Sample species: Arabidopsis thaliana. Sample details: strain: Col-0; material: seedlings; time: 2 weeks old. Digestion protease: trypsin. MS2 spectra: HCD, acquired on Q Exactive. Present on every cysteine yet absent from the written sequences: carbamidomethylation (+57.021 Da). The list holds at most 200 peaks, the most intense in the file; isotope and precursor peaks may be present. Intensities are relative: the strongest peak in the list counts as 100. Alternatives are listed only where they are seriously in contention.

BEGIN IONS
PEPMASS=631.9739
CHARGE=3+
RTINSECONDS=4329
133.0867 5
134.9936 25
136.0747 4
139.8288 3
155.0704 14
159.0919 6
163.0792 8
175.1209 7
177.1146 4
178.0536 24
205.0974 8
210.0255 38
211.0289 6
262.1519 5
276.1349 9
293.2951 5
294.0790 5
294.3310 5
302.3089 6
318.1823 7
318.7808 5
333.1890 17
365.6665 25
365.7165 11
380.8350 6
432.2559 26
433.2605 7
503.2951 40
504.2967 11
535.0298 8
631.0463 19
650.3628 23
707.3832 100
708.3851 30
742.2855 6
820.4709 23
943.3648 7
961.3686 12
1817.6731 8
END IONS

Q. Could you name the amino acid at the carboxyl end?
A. Arginine (R)

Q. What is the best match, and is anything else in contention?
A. GNTGDQWSDLLGFAVASR
Estimated confidence: high
Other possibilities: nothing close

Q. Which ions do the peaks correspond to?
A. 159.0919 immonium W, 175.1209 y1, 205.0974 GF internal, 262.1519 y2, 276.1349 GFA internal, 318.1823 LGF internal, 333.1890 y3, 432.2559 y4, 433.2605 y4 iso1, 503.2951 y5, 504.2967 y5 iso1, 650.3628 y6, 707.3832 y7, 708.3851 y7 iso1, 742.2855 b7-NH3, 820.4709 y8, 943.3648 b9-H2O, 961.3686 b9

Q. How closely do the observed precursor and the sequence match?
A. The m/z should be 631.9745 in theory, so the error is -1.0 ppm.

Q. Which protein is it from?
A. (thale cress) hypothetical protein (AT9943_LOCUS17021, A0A7G2F1H0), residues 227 to 244 (shared; other genes: 2).

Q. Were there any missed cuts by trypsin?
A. No missed cleavages.

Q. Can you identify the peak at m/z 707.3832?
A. The peak at m/z 707.3832 is the ion y7, which here means the last 7 residues (GFAVASR), charge 1+.